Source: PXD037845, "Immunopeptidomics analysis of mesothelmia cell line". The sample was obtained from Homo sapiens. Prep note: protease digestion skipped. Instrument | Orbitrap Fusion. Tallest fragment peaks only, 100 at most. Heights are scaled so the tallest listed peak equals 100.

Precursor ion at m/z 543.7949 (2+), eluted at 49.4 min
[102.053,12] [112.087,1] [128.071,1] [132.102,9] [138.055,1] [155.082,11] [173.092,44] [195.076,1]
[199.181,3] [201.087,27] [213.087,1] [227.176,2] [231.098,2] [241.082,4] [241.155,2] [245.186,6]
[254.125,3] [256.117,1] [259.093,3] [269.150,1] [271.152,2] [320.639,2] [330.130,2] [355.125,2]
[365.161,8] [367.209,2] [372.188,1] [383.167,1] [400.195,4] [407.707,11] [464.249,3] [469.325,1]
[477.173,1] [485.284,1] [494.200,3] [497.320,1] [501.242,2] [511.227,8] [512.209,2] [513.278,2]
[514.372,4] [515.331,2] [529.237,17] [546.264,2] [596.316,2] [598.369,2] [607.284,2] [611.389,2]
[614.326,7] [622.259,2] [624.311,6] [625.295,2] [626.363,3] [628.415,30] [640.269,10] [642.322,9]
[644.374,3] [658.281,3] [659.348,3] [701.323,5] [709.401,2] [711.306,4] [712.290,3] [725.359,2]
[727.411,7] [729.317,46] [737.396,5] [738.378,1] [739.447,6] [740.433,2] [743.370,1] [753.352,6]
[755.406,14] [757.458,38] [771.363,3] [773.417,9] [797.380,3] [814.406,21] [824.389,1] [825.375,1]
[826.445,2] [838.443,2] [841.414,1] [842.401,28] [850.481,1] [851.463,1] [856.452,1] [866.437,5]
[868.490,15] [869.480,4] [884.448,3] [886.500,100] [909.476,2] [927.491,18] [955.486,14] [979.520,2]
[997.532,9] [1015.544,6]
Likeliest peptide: AEEENRLLI, confident, 99%
Elemental formula: C46H79N13O17
Monoisotopic mass: 1085.5717 Da
Matched intensity: 70%
Backbone bonds with an ion: 8 of 8
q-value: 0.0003
Protein: STARD3 N-terminal-like protein (STARD3NL, O95772)
Assigned peaks: 112.087 R-NH3 immonium | 132.102 y1 | 173.092 a2 | 201.087 b2 | 227.176 y2-H2O | 231.098 int. EE-CO | 241.082 int. EE-H2O | 245.186 y2 | 259.093 int. EE | 271.152 int. NR | 330.130 b3 | 365.161 b6++ | 400.195 int. ENR | 497.320 int. NRLL | 513.278 int. ENRL | 514.372 y4 | 529.237 int. EENR | 611.389 y5-NH3 | 628.415 y5 | 701.323 a6 | 711.306 b6-H2O | 712.290 b6-NH3 | 729.317 b6 | 739.447 y6-H2O | 740.433 y6-NH3 | 757.458 y6 | 814.406 a7 | 824.389 b7-H2O | 825.375 b7-NH3 | 842.401 b7 | 868.490 y7-H2O | 869.480 y7-NH3 | 886.500 y7 | 927.491 a8 | 955.486 b8 | 997.532 y8-H2O | 1015.544 y8